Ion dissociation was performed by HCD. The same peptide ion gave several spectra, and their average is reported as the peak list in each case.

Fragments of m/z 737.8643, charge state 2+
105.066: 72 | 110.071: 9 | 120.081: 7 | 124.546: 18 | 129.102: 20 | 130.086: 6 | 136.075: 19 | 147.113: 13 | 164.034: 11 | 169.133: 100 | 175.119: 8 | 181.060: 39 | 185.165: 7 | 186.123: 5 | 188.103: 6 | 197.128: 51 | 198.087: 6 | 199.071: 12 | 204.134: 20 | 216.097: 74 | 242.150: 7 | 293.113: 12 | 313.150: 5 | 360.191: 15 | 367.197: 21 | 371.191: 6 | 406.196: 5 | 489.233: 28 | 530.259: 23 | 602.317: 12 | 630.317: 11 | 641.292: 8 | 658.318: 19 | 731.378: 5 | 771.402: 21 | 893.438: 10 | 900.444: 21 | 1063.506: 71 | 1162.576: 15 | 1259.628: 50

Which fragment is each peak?
147.113 is y1 +K; 204.134 is y2 +G; 367.197 is y3 +Y; 530.259 is y4 +Y; 658.318 is y5 +Q; 771.402 is y6 +I; 900.444 is y7 +E; 1063.506 is y8 +Y; 1162.576 is y9 +V; 1259.628 is y10 +P; 630.317 is y10^2; 216.097 is b2 +SQ; 313.150 is b3 +P; 129.102 is y1-H2O; 130.086 is y1-NH3; 186.123 is y2-H2O; 641.292 is y5-NH3; 198.087 is b2-H2O; 199.071 is b2-NH3; 188.103 is a2; 169.133 is int PV-CO; 197.128 is int PV; 242.150 is int IQ; 293.113 is int YE; 360.191 is int PVY; 371.191 is int EIQ; 406.196 is int YEI; 489.233 is int PVYE; 602.317 is int PVYEI; 136.075 is imm. Y

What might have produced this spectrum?
  SQPVYEIQYYGK (prob. 99%)

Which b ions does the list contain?
b2 and b3.

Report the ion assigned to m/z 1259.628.
Peak m/z 1259.628 -> y10: the last 10 residues (PVYEIQYYGK), charge 1+.

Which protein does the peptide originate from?
Coupling protein TraD (traD, P09130), residues 75 to 86.